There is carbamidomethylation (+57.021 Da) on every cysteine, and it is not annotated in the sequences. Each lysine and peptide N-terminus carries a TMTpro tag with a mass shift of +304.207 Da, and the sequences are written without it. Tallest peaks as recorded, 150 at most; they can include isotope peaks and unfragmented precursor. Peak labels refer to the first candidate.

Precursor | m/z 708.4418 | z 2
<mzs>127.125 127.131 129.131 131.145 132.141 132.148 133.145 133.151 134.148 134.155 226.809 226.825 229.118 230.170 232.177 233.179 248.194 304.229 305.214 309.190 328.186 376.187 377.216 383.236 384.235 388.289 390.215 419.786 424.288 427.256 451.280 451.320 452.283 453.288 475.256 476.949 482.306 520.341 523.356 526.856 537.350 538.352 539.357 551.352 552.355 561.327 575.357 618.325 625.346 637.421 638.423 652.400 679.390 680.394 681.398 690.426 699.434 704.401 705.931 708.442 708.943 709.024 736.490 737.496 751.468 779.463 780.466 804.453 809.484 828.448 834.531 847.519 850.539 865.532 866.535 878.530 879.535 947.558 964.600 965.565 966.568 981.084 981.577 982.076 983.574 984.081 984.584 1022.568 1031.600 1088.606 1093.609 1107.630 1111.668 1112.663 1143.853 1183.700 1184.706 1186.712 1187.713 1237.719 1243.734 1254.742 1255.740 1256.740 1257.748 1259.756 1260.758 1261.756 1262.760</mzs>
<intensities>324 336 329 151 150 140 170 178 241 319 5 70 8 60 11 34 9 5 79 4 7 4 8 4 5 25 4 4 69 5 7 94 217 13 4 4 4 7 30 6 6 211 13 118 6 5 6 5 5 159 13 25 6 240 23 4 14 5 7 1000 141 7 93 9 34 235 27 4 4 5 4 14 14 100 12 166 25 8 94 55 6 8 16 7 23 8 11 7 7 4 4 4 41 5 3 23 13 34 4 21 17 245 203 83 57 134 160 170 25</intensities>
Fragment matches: 451.320 -> y1; 538.352 -> y2; 637.421 -> y3; 736.490 -> y4; 865.532 -> y5; 964.600 -> y6; 452.283 -> b1; 551.352 -> b2; 680.394 -> b3; 779.463 -> b4; 878.530 -> b5; 965.565 -> b6; 520.341 -> y2-H2O; 847.519 -> y5-H2O; 947.558 -> b6-H2O; 424.288 -> a1; 523.356 -> a2; 652.400 -> a3; 751.468 -> a4; 850.539 -> a5; 699.434 -> precursor-H2O++; 708.442 -> precursor++; 229.118 -> internal VE; 328.186 -> internal VEV; 427.256 -> internal VEVV; 305.214 -> whole tag; 127.125 -> reporter ion; 127.131 -> reporter ion; 129.131 -> reporter ion; 131.145 -> reporter ion; 132.141 -> reporter ion; 132.148 -> reporter ion; 133.145 -> reporter ion; 133.151 -> reporter ion; 134.148 -> reporter ion; 134.155 -> reporter ion; 453.288 -> b1 isotope; 539.357 -> y2 isotope; 552.355 -> b2 isotope; 638.423 -> y3 isotope; 681.398 -> b3 isotope; 708.943 -> precursor++ isotope; 737.496 -> y4 isotope; 780.466 -> b4 isotope; 866.535 -> y5 isotope; 879.535 -> b5 isotope; 966.568 -> b6 isotope
ID: FVEVVSK 99%
Modified residues: only the fixed ones; Chemical formula: C54[13C]14H112N10[15N]4O17; Matched intensity: 77%; Bond coverage: 6 of 6; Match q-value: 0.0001; From protein: oxoglutarate dehydrogenase (succinyl-transferring) (sucA, Q6MJP2); Residues: 855-861; Observed mass: 1414.869 Da; Order not fixed by the main ion series: none

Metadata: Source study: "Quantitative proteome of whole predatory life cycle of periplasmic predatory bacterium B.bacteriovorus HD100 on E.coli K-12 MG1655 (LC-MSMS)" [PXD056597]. This sample is of Bdellovibrio bacteriovorus HD100 origin. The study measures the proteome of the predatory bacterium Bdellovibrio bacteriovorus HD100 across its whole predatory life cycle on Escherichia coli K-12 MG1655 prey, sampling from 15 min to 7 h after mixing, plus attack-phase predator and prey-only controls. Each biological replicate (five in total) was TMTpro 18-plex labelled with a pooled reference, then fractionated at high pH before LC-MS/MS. Recorded for this sample: strain: HD100 and K-12 MG1655; material: cell pellet; genotype: wild type; medium: Ca/HEPES buffer. Cleaved with trypsin. Mass spectrometer: Orbitrap Fusion Lumos.